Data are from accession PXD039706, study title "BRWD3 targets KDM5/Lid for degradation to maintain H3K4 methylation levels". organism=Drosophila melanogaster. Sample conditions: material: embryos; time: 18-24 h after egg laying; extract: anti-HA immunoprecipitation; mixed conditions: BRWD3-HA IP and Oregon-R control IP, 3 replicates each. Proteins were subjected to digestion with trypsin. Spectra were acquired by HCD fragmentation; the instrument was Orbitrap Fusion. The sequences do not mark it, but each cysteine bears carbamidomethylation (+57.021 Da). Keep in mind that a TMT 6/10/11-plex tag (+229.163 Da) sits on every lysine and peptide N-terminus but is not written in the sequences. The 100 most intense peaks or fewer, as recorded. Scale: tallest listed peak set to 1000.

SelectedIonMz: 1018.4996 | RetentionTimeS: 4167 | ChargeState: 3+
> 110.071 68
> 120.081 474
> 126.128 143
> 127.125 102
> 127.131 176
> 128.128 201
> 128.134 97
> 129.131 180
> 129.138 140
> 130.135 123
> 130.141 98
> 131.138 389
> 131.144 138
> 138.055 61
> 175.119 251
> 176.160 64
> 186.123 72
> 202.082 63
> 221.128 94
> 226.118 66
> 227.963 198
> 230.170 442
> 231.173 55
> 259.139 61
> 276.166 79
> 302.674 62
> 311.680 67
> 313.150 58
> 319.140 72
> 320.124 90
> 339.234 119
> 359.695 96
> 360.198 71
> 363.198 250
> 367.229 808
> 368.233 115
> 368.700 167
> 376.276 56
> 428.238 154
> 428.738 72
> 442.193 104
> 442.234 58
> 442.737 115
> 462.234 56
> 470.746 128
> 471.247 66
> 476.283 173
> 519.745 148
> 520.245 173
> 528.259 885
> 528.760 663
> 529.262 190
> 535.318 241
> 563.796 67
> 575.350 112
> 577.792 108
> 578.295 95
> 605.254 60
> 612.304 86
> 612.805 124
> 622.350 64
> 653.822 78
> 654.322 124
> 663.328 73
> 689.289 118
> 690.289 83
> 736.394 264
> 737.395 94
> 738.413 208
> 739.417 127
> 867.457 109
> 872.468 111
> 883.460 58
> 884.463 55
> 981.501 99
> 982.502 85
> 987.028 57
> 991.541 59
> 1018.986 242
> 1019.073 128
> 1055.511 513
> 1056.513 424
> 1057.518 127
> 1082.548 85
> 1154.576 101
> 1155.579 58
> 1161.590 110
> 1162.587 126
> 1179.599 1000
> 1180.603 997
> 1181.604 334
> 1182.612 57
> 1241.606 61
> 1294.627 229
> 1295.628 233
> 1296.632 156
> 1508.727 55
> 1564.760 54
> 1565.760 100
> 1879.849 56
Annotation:
y1 +R: 175.119
y2 +T: 276.166
y3 +S: 363.198
y4 +I: 476.283
y5 +V: 575.350
y6 +Y: 738.413
y7 +E: 867.457
y8 +N: 981.501
y9 +T: 1082.548
y10 +P: 1179.599
y11 +D: 1294.627
y14 +GNV: 1564.760
b1 +H: 367.229
b3 +PA: 535.318
b4 +S: 622.350
b4^2: 311.680
b5 +N: 736.394
b5^2: 368.700
b6 +F: 883.460
b6^2: 442.234
b7^2 +G: 470.746
b8 +D: 1055.511
b8^2: 528.259
b9 +V: 1154.576
b9^2: 577.792
b10 +S: 1241.606
y2-17: 259.139
y10-18: 1161.590
b4-18^2: 302.674
b5-18^2: 359.695
b7-17^2: 462.234
b8-17^2: 519.745
b10-18^2: 612.304
a1: 339.234
internal-SN: 202.082
internal-PTN: 313.150
internal-NFG: 319.140
internal-FGD: 320.124
internal-PTNE: 442.193
internal-PTNEY: 605.254
immonium H: 110.071
immonium F: 120.081
whole tag: 230.170
reporter: 126.128
reporter: 127.125
reporter: 127.131
reporter: 128.128
reporter: 128.134
reporter: 129.131
reporter: 129.138
reporter: 130.135
reporter: 130.141
reporter: 131.138
reporter: 131.144
whole tag+i: 231.173
b5-18^2+i: 360.198
b1+i: 368.233
b7^2+i: 471.247
b8-17^2+i: 520.245
b8^2+i: 528.760
b8^2+2i: 529.262
b9^2+i: 578.295
b10-18^2+i: 612.805
b5+i: 737.395
y6+i: 739.417
b6+i: 884.463
y8+i: 982.502
b8+i: 1056.513
b8+2i: 1057.518
b9+i: 1155.579
y10-18+i: 1162.587
y10+i: 1180.603
y10+2i: 1181.604
y10+3i: 1182.612
y11+i: 1295.628
y11+2i: 1296.632
y14+i: 1565.760
Best hit: HPASNFGDVSTFGNVDPTNEYVISTR
Reliability: 99%
Matched intensity: 87%; Cleavages seen: 21 of 25; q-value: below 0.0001; Protein: Arginine kinase 1 (Argk1, P48610); Location: 99-124; Species: Drosophila melanogaster; Measured neutral mass: 3052.477 Da